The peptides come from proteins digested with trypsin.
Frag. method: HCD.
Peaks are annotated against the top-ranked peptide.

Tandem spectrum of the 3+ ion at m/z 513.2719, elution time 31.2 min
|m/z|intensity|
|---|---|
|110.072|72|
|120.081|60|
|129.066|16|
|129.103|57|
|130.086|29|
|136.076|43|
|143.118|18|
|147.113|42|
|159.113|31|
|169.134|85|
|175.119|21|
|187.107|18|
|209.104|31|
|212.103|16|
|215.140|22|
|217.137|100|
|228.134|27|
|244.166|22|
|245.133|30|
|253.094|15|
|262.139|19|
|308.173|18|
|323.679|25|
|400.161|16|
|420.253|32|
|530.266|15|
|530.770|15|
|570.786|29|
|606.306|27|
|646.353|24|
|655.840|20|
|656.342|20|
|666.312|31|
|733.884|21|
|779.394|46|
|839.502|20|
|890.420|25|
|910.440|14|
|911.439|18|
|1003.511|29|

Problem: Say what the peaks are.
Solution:
  147.113 y1 +K
  262.139 y2 +D
  646.353 y5 +LRD
  323.679 y5 2+
  890.420 y7 +ED
  1003.511 y8 +I
  570.786 y9 2+ +H
  606.306 y10 2+ +A
  655.840 y11 2+ +V
  733.884 y13 2+ +GV
  129.066 b2 +AG
  228.134 b3 +V
  129.103 y1-H2O
  130.086 y1-NH3
  308.173 VAH internal
  110.072 immonium H
  656.342 y11 2+ isotope

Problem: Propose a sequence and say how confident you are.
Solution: AGVVAHIEDLRDDK, very high